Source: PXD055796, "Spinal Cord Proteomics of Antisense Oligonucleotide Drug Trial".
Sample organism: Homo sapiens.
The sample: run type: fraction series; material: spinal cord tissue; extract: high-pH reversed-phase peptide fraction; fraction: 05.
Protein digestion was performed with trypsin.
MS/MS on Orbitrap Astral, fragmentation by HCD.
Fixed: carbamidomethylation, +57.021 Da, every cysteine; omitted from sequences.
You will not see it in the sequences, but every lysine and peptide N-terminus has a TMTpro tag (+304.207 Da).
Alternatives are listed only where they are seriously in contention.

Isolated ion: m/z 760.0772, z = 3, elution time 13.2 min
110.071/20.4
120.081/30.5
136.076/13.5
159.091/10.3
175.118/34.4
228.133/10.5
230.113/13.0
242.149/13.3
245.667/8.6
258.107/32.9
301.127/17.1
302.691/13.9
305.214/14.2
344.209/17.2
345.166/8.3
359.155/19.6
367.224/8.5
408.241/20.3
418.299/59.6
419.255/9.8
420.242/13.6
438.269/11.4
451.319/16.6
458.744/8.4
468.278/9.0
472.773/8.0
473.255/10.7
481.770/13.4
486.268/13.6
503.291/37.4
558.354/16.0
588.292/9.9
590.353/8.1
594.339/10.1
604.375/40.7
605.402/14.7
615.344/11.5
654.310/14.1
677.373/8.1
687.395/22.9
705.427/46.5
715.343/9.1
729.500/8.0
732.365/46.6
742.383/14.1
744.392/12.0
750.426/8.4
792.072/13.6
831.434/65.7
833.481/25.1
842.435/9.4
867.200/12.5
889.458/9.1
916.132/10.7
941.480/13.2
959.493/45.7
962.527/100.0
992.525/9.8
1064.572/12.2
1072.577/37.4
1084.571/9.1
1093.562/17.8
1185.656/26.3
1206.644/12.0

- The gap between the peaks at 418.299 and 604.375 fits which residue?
  They sit 186.076 apart, and that matches tryptophan (W) (residue mass 186.079).

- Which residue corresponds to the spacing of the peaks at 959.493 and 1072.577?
  Subtraction gives 113.084, which matches the residue mass of leucine or isoleucine (L/I) (113.084).

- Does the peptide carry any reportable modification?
  Negative.

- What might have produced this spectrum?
  IWTQEMLLQVNDQSLR
Estimated confidence: very strong

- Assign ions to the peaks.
  imm. W 159.091, y1 175.118, internal-QV 228.133, internal-TQ 230.113, internal-LQ 242.149, internal-QE 258.107, intact tag 305.214, internal-TQE 359.155, b1 418.299, y4-NH3 486.268, y4 503.291, b2 604.375, b3 705.427, y6-NH3 715.343, y6 732.365, y7 831.434, b4 833.481, y8-H2O 941.480, y8 959.493, b5 962.527, y9 1072.577, b6 1093.562, y10 1185.656, b7 1206.644

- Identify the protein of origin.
  Epidermal growth factor receptor kinase substrate 8-like protein 2 (EPS8L2, Q9H6S3), residues 87 to 102.